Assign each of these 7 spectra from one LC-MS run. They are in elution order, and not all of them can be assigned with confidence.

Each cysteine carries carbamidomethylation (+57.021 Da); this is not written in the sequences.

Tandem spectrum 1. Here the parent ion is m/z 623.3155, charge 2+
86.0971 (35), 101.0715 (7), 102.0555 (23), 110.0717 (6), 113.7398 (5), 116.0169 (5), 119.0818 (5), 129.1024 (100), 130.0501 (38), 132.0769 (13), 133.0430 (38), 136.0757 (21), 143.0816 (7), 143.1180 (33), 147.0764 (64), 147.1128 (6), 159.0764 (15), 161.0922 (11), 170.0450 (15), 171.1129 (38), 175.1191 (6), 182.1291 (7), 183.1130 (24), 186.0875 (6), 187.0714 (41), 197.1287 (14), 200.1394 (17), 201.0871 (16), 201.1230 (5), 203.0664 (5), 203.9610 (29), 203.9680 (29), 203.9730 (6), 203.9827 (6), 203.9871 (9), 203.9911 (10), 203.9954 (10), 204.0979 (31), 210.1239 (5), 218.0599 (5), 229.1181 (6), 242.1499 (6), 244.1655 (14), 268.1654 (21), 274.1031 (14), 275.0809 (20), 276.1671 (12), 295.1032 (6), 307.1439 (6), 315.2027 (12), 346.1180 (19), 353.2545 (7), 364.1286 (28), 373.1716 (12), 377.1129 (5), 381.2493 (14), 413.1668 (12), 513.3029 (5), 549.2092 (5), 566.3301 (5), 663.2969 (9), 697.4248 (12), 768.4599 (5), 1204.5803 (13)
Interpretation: TSKPVAIANCGQ
Probability correct: 99%
Measured neutral mass: 1244.616 Da
Peptide ends: one end was not made by the enzyme
Peak labels:
86.0971 35 L/I immonium
101.0715 7 Q immonium
102.0555 23 none
110.0717 6 none
113.7398 5 none
116.0169 5 none
119.0818 5 none
129.1024 100 none
130.0501 38 y1-NH3
132.0769 13 none
133.0430 38 C(cam) immonium
136.0757 21 none
143.0816 7 none
143.1180 33 none
147.0764 64 y1
147.1128 6 none
159.0764 15 none
161.0922 11 a2
170.0450 15 none
171.1129 38 none
175.1191 6 none
182.1291 7 none
183.1130 24 none
186.0875 6 y2-H2O
187.0714 41 y2-NH3
197.1287 14 none
200.1394 17 none
201.0871 16 none
201.1230 5 none
203.0664 5 none
203.9610 29 none
203.9680 29 none
203.9730 6 none
203.9827 6 none
203.9871 9 none
203.9911 10 none
203.9954 10 none
204.0979 31 y2
210.1239 5 none
218.0599 5 none
229.1181 6 none
242.1499 6 none
244.1655 14 none
268.1654 21 internal PVA
274.1031 14 none
275.0809 20 none
276.1671 12 none
295.1032 6 none
307.1439 6 none
315.2027 12 none
346.1180 19 y3-H2O
353.2545 7 none
364.1286 28 y3
373.1716 12 none
377.1129 5 none
381.2493 14 internal PVAI
413.1668 12 none
513.3029 5 b5
549.2092 5 y5
566.3301 5 b6-H2O
663.2969 9 none
697.4248 12 b7
768.4599 5 b8
1204.5803 13 none

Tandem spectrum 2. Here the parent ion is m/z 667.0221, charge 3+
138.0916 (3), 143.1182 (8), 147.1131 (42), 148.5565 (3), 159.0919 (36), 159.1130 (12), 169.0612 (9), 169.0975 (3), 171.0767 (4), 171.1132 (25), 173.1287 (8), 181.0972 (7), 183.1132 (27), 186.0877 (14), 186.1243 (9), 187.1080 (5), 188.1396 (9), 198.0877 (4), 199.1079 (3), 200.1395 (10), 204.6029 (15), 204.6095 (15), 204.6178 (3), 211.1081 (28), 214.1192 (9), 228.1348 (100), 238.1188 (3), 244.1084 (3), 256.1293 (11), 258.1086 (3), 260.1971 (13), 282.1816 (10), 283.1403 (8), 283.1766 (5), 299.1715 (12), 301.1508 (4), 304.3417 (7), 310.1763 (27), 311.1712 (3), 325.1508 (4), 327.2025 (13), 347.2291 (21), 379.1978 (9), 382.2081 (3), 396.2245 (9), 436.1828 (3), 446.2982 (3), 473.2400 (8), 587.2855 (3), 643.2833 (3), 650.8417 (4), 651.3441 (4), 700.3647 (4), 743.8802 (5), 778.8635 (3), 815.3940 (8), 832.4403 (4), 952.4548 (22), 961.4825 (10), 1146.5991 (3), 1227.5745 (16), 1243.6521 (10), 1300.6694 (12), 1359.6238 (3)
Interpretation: unassigned
Measured neutral mass: 1998.044 Da

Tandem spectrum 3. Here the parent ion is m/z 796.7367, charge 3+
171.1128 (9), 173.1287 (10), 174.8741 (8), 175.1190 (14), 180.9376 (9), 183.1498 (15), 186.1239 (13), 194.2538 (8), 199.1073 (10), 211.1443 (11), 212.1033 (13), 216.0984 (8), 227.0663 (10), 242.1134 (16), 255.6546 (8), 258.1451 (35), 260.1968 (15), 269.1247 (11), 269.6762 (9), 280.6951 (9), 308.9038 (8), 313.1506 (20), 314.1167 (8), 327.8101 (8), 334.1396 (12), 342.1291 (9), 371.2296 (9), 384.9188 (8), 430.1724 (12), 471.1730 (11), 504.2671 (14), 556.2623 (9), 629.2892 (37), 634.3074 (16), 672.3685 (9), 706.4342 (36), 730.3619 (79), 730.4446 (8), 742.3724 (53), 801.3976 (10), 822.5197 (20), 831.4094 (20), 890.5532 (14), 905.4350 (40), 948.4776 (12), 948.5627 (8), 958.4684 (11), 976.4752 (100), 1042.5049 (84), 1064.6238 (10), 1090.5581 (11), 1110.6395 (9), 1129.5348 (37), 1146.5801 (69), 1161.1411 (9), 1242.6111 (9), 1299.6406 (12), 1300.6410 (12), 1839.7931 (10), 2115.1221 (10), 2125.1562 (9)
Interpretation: ERDID(me)VYAIGLSPNTPEDELK
Probability correct: 25%
Could also be: ERD(me)IDVYAIGLSPNTPEDELK (25%); ER(me)DIDVYAIGLSPNTPEDELK (5%); something unlisted (45%)
Measured neutral mass: 2387.188 Da
Peak labels (first sequence):
171.1128 9 internal IG
173.1287 10 none
174.8741 8 none
175.1190 14 none
180.9376 9 none
183.1498 15 none
186.1239 13 none
194.2538 8 none
199.1073 10 internal TP
211.1443 11 none
212.1033 13 internal PN
216.0984 8 internal NT
227.0663 10 none
242.1134 16 none
255.6546 8 none
258.1451 35 internal GLS
260.1968 15 y2
269.1247 11 b2-NH3
269.6762 9 none
280.6951 9 none
308.9038 8 none
313.1506 20 b5-H2O^2
314.1167 8 none
327.8101 8 none
334.1396 12 none
342.1291 9 internal PED
371.2296 9 y3-H2O
384.9188 8 none
430.1724 12 none
471.1730 11 internal PEDE
504.2671 14 y4
556.2623 9 y10-H2O^2
629.2892 37 none
634.3074 16 none
672.3685 9 none
706.4342 36 none
730.3619 79 y6
730.4446 8 none
742.3724 53 b6
801.3976 10 none
822.5197 20 none
831.4094 20 y7
890.5532 14 none
905.4350 40 b7
948.4776 12 a8
948.5627 8 none
958.4684 11 b8-H2O
976.4752 100 b8
1042.5049 84 y9
1064.6238 10 none
1090.5581 11 none
1110.6395 9 none
1129.5348 37 y10
1146.5801 69 b10
1161.1411 9 none
1242.6111 9 y11
1299.6406 12 y12
1300.6410 12 y12 isotope
1839.7931 10 none
2115.1221 10 none
2125.1562 9 none

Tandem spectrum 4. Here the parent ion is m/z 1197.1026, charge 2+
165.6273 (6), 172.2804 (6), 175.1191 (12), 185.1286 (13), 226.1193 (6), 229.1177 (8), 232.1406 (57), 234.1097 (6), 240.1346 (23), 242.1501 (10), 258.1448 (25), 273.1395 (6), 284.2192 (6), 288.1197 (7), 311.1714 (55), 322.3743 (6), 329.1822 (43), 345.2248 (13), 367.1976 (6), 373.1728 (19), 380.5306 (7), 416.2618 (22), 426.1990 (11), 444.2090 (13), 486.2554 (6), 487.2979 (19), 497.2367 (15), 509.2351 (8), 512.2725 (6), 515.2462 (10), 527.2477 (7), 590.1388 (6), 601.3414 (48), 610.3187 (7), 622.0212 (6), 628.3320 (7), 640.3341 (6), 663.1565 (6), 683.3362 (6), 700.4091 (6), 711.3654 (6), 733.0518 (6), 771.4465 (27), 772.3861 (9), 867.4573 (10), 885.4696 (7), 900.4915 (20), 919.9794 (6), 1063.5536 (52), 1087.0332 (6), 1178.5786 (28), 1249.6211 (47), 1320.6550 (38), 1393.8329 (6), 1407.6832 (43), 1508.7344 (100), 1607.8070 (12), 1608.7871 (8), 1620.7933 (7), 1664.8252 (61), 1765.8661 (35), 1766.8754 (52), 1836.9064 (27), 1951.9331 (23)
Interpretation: AIGSVDSKGVASAADYEAVNAALGR at M+1
Probability correct: 90%
Measured neutral mass: 2392.191 Da (M+1 peak)
Peak labels:
165.6273 6 none
172.2804 6 none
175.1191 12 y1
185.1286 13 b2
226.1193 6 none
229.1177 8 none
232.1406 57 y2
234.1097 6 none
240.1346 23 internal IGS-H2O
242.1501 10 b3
258.1448 25 internal IGS
273.1395 6 none
284.2192 6 none
288.1197 7 none
311.1714 55 b4-H2O
322.3743 6 none
329.1822 43 b4
345.2248 13 y3
367.1976 6 none
373.1728 19 none
380.5306 7 none
416.2618 22 y4
426.1990 11 none
444.2090 13 none
486.2554 6 none
487.2979 19 y5
497.2367 15 none
509.2351 8 none
512.2725 6 none
515.2462 10 none
527.2477 7 none
590.1388 6 none
601.3414 48 y6
610.3187 7 none
622.0212 6 none
628.3320 7 none
640.3341 6 none
663.1565 6 none
683.3362 6 none
700.4091 6 y7
711.3654 6 none
733.0518 6 none
771.4465 27 y8
772.3861 9 none
867.4573 10 none
885.4696 7 none
900.4915 20 y9
919.9794 6 none
1063.5536 52 y10
1087.0332 6 none
1178.5786 28 y11
1249.6211 47 y12
1320.6550 38 y13
1393.8329 6 none
1407.6832 43 y14
1508.7344 100 none
1607.8070 12 none
1608.7871 8 none
1620.7933 7 none
1664.8252 61 none
1765.8661 35 none
1766.8754 52 none
1836.9064 27 none
1951.9331 23 none

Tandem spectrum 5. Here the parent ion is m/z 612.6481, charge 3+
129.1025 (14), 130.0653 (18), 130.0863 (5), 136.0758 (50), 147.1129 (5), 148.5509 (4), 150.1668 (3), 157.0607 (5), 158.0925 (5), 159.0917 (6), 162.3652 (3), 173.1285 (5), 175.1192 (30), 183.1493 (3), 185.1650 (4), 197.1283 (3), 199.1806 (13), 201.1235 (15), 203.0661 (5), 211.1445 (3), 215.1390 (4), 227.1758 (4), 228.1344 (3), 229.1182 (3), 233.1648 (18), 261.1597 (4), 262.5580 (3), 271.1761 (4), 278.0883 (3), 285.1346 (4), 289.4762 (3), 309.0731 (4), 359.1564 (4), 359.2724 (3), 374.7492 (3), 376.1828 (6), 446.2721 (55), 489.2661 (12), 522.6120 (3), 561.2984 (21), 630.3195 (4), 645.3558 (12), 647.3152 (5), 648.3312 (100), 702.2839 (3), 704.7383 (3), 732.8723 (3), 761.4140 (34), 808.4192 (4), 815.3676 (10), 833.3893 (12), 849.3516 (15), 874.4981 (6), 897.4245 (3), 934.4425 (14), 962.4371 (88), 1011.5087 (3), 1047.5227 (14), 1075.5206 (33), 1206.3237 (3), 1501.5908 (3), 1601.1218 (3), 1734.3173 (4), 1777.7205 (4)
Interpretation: IFDRDWELLSDGTLR
Probability correct: 99%
Measured neutral mass: 1834.922 Da
Peptide ends: one end was not made by the enzyme
Peak labels:
129.1025 14 none
130.0653 18 none
130.0863 5 none
136.0758 50 none
147.1129 5 none
148.5509 4 none
150.1668 3 none
157.0607 5 none
158.0925 5 y1-NH3
159.0917 6 W immonium
162.3652 3 none
173.1285 5 internal LS-CO
175.1192 30 y1
183.1493 3 none
185.1650 4 none
197.1283 3 internal TL-H2O
199.1806 13 internal LL-CO
201.1235 15 internal LS
203.0661 5 internal SD
211.1445 3 none
215.1390 4 internal TL
227.1758 4 internal LL
228.1344 3 none
229.1182 3 none
233.1648 18 a2
261.1597 4 b2
262.5580 3 none
271.1761 4 y2-NH3
278.0883 3 none
285.1346 4 none
289.4762 3 none
309.0731 4 none
359.1564 4 none
359.2724 3 none
374.7492 3 none
376.1828 6 b3
446.2721 55 y4
489.2661 12 none
522.6120 3 none
561.2984 21 y5
630.3195 4 y6-H2O
645.3558 12 none
647.3152 5 b5
648.3312 100 y6
702.2839 3 none
704.7383 3 none
732.8723 3 none
761.4140 34 y7
808.4192 4 none
815.3676 10 none
833.3893 12 b6
849.3516 15 none
874.4981 6 y8
897.4245 3 none
934.4425 14 a7
962.4371 88 b7
1011.5087 3 none
1047.5227 14 a8
1075.5206 33 b8
1206.3237 3 none
1501.5908 3 none
1601.1218 3 none
1734.3173 4 none
1777.7205 4 none

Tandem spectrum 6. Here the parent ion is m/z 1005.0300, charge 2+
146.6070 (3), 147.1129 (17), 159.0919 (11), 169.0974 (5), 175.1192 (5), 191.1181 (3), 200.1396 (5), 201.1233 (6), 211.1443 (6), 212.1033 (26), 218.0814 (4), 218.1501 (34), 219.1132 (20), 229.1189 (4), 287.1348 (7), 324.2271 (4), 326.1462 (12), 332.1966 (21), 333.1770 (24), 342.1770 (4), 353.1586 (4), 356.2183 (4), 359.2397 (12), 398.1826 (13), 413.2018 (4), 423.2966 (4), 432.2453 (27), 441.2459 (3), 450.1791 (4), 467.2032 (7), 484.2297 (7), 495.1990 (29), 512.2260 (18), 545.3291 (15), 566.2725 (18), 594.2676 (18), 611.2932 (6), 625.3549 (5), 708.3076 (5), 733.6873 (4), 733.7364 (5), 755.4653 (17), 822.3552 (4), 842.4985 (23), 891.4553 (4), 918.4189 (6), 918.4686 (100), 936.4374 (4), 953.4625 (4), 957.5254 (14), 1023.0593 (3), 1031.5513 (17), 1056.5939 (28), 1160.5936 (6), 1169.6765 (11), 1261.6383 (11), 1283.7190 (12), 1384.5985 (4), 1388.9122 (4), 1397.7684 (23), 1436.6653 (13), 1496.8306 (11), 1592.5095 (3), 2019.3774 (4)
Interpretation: GGPNWVNNIVDSPIIVDAK at M+1
Probability correct: 99%
Measured neutral mass: 2008.045 Da (M+1 peak)
Peak labels:
146.6070 3 none
147.1129 17 y1
159.0919 11 W immonium
169.0974 5 none
175.1192 5 none
191.1181 3 none
200.1396 5 y2-H2O
201.1233 6 y2-NH3
211.1443 6 internal PI
212.1033 26 b3
218.0814 4 none
218.1501 34 y2
219.1132 20 none
229.1189 4 none
287.1348 7 none
324.2271 4 internal PII
326.1462 12 b4
332.1966 21 none
333.1770 24 y3
342.1770 4 internal NNI
353.1586 4 none
356.2183 4 none
359.2397 12 none
398.1826 13 internal PNW
413.2018 4 internal DSPI
423.2966 4 internal PIIV
432.2453 27 y4
441.2459 3 internal VNNI
450.1791 4 none
467.2032 7 none
484.2297 7 a5
495.1990 29 b5-NH3
512.2260 18 b5
545.3291 15 y5
566.2725 18 none
594.2676 18 b6-NH3
611.2932 6 b6
625.3549 5 none
708.3076 5 b7-NH3
733.6873 4 none
733.7364 5 none
755.4653 17 y7
822.3552 4 b8-NH3
842.4985 23 y8
891.4553 4 none
918.4189 6 none
918.4686 100 none
936.4374 4 none
953.4625 4 none
957.5254 14 y9
1023.0593 3 none
1031.5513 17 none
1056.5939 28 y10
1160.5936 6 none
1169.6765 11 y11
1261.6383 11 none
1283.7190 12 y12
1384.5985 4 none
1388.9122 4 none
1397.7684 23 y13
1436.6653 13 none
1496.8306 11 y14
1592.5095 3 none
2019.3774 4 none

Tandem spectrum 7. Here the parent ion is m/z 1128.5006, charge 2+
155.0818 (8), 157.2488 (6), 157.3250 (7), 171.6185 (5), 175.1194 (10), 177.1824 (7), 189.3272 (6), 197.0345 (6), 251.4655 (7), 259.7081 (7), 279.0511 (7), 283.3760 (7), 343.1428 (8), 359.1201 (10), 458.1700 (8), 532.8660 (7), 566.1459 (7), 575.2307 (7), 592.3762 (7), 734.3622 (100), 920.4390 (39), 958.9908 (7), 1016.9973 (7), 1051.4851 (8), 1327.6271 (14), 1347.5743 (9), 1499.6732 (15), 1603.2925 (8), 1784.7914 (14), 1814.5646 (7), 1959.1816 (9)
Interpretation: IGGDEPGMGDYLMWPWFER
Probability correct: 90%
Measured neutral mass: 2254.987 Da
Peptide ends: one end was not made by the enzyme
Peak labels:
155.0818 8 internal PG
157.2488 6 none
157.3250 7 none
171.6185 5 none
175.1194 10 y1
177.1824 7 none
189.3272 6 none
197.0345 6 none
251.4655 7 none
259.7081 7 none
279.0511 7 none
283.3760 7 none
343.1428 8 internal PGMG
359.1201 10 internal GGDE
458.1700 8 internal PGMGD
532.8660 7 none
566.1459 7 none
575.2307 7 none
592.3762 7 none
734.3622 100 y5
920.4390 39 y6
958.9908 7 none
1016.9973 7 none
1051.4851 8 y7
1327.6271 14 y9
1347.5743 9 none
1499.6732 15 y11
1603.2925 8 none
1784.7914 14 y14
1814.5646 7 none
1959.1816 9 none

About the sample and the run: Proteolysis was carried out with trypsin. The peptides were measured on Q Exactive.